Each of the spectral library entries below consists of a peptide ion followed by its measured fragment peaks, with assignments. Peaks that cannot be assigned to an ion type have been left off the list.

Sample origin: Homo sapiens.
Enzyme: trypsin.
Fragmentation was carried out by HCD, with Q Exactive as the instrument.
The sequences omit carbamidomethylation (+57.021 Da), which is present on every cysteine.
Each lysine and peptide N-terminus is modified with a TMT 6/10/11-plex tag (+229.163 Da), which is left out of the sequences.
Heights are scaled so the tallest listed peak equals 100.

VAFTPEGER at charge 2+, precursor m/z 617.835
120.081 8 imm F
158.092 12 y_1-NH3
175.119 47 y_1
230.170 100 cleaved tag
284.124 5 internal PEG
301.244 15 a_1
329.239 28 b_1
344.156 9 y_3-NH3
361.183 30 y_3
400.275 25 b_2
413.166 4 internal PEGE
547.343 25 b_3
570.252 17 y_5-NH3
587.279 11 y_5
630.381 8 b_4-H2O
648.391 25 b_4
688.326 8 y_6
835.396 5 y_7
906.433 23 y_8
931.507 3 b_7
Estimated confidence: high